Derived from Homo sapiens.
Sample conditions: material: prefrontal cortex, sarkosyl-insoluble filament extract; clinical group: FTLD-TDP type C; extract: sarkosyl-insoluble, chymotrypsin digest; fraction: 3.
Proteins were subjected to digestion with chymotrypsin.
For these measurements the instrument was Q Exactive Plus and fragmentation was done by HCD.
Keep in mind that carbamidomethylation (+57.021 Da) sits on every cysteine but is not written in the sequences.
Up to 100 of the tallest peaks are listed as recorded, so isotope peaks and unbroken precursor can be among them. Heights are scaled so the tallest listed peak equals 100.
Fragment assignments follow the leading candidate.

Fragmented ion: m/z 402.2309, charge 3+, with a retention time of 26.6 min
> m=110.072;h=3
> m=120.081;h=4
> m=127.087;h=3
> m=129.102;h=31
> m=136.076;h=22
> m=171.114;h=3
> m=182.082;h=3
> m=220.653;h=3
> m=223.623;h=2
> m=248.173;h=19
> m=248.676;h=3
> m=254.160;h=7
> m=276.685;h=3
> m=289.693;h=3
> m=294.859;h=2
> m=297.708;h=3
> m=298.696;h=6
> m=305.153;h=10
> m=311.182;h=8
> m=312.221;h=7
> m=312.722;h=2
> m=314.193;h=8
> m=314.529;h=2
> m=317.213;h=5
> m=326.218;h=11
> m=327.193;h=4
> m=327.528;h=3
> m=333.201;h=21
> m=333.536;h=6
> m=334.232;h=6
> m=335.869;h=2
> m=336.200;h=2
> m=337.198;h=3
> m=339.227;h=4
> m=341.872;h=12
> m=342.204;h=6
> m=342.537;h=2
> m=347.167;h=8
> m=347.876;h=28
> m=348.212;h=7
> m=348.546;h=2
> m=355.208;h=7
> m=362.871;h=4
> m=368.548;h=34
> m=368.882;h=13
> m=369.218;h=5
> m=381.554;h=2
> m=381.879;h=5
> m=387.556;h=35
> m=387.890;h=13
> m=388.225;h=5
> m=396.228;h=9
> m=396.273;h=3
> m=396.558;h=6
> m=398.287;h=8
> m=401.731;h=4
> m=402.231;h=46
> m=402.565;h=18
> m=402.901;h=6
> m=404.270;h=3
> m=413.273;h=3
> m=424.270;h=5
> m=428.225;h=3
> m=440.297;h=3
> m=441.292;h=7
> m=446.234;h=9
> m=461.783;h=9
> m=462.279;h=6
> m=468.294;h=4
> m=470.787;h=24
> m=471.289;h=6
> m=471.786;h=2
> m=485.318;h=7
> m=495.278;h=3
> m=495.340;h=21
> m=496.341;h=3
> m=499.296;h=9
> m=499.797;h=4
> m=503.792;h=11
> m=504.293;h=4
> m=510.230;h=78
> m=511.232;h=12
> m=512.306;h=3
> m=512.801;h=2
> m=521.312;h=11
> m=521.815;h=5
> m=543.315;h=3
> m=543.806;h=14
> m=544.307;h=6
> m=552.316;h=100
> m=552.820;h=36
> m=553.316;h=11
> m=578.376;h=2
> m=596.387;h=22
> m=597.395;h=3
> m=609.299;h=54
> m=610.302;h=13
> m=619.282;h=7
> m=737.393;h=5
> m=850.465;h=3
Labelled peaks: 552.32: y9^2; 510.23: y4; 609.30: y5; 402.23: prec^3; 552.82: y9^2 M+1; 368.55: y9^3; 136.08: Y immonium; 596.39: b5; 495.34: int PRIK; 402.57: prec^3 M+1; 543.81: y9-NH3^2; 368.88: y9^3 M+1; 610.30: y5 M+1; 511.23: y4 M+1; 503.79: y8^2; 305.15: y5^2; 396.23: prec-H2O^3; 398.29: int RIK; 254.16: int PR; 355.21: b3; 441.29: int KVGR; 396.56: prec-H2O^3 M+1; 402.90: prec^3 M+2; 544.31: y9-NH3^2 M+1; 298.70: b5^2; 737.39: y6; 369.22: y9^3 M+2; 504.29: y8^2 M+1; 468.29: b4; 339.23: b6-H2O^2; 597.40: b5 M+1; 289.69: b5-H2O^2; 171.11: a2; 495.28: y8-NH3^2; 496.34: int PRIK M+1; 440.30: a4; 543.32: y9-H2O^2; 512.31: b9^2; 428.23: int VGRD; 337.20: b3-H2O; 182.08: y1; 336.20: y8^3; 578.38: b5-H2O
Matches:
#1 TPRIKVGRDY (near certain)
Elemental formula: C53H89N17O15 | Calculated monoisotopic mass: 1203.6724 Da | Precursor mass error: -1.3 ppm | Matched intensity: 60% | Cleavages seen: 7 of 9 | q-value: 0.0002 | Measured neutral mass: 1203.671 Da | Residues whose order the peaks leave open: G7-D9